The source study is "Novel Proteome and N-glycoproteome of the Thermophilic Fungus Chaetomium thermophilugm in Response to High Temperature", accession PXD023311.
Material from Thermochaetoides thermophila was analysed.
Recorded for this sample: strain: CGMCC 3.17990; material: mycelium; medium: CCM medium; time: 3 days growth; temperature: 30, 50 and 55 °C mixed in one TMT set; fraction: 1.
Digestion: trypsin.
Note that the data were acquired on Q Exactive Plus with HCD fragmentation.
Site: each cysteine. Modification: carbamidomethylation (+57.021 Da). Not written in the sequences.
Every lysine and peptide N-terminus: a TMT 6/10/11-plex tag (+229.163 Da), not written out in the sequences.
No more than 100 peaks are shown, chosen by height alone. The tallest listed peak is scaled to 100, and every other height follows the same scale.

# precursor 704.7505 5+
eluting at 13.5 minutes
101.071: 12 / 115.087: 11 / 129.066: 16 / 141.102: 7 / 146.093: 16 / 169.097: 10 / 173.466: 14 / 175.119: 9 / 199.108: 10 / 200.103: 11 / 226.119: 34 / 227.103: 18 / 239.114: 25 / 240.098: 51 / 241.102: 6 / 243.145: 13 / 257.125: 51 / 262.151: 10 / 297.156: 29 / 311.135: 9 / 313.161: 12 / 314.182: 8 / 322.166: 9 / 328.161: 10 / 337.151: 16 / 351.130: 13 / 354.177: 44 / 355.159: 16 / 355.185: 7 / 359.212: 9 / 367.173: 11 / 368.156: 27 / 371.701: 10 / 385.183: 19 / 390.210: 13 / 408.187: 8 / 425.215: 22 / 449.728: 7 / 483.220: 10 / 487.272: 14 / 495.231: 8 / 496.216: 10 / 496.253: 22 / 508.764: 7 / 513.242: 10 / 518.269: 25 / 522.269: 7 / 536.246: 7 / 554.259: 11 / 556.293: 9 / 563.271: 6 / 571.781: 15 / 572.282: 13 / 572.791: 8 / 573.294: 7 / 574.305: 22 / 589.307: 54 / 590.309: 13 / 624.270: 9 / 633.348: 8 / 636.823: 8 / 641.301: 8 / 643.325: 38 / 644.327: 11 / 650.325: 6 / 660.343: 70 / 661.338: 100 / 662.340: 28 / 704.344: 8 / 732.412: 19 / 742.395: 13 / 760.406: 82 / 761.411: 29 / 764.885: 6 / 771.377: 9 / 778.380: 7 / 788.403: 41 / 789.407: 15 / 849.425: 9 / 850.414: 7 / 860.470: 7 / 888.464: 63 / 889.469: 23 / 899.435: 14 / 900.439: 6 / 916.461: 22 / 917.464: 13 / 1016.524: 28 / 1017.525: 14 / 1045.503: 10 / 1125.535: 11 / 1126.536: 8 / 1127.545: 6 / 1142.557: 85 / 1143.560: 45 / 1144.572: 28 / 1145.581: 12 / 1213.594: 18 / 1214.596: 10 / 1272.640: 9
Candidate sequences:
* EQSSVQQQQQQPQQPAQQAPEQQAAQQSR at M+1, 95%
Modified residues: only the fixed ones; Molecular formula: C140[13C]4H233N48[15N]O54; Calculated mass: 3517.7097 Da; Share of listed intensity explained: 80%; Protein's organism: Chaetomium thermophilum; Measured neutral mass: 3518.716 Da (M+1 peak); Stretches of unproven order: Q10-Q18
Peak identities:
  175.119 y1
  262.151 y2
  390.210 y3
  518.269 y4
  589.307 y5
  660.343 y6
  788.403 y7
  916.461 y8
  1045.503 y9
  1142.557 y10
  571.781 y10²⁺
  1213.594 y11
  359.212 b1
  487.272 b2
  574.305 b3
  661.338 b4
  760.406 b5
  888.464 b6
  1016.524 b7
  1272.640 b9
  322.166 y6-NH3²⁺
  771.377 y7-NH3
  899.435 y8-NH3
  449.728 y8-H2O²⁺
  1125.535 y10-NH3
  563.271 y10-NH3²⁺
  556.293 b3-H2O
  643.325 b4-H2O
  742.395 b5-H2O
  732.412 a5
  860.470 a6
  141.102 int. PA-CO
  169.097 int. PA
  199.108 int. PE-CO
  200.103 int. AQ
  226.119 int. QP
  227.103 int. PE
  257.125 int. QQ
  297.156 int. QPA
  328.161 int. AQQ
  337.151 int. PEQ-H2O
  354.177 int. QQP
  355.159 int. PEQ
  385.183 int. QQQ
  425.215 int. QQPA
  483.220 int. PEQQ
  496.253 int. PAQQA
  513.242 int. QQQQ
  522.269 int. PQQPA
  554.259 int. PEQQA
  650.325 int. PQQPAQ
  101.071 immonium Q
  572.282 y10²⁺ iso1
  590.309 y5 iso1
  644.327 b4-H2O iso1
  662.340 b4 iso1
  761.411 b5 iso1
  789.407 y7 iso1
  889.469 b6 iso1
  900.439 y8-NH3 iso1
  917.464 y8 iso1
  1017.525 b7 iso1
  1126.536 y10-NH3 iso1
  1127.545 y10-NH3 iso2
  1143.560 y10 iso1
  1144.572 y10 iso2
  1145.581 y10 iso3
  1214.596 y11 iso1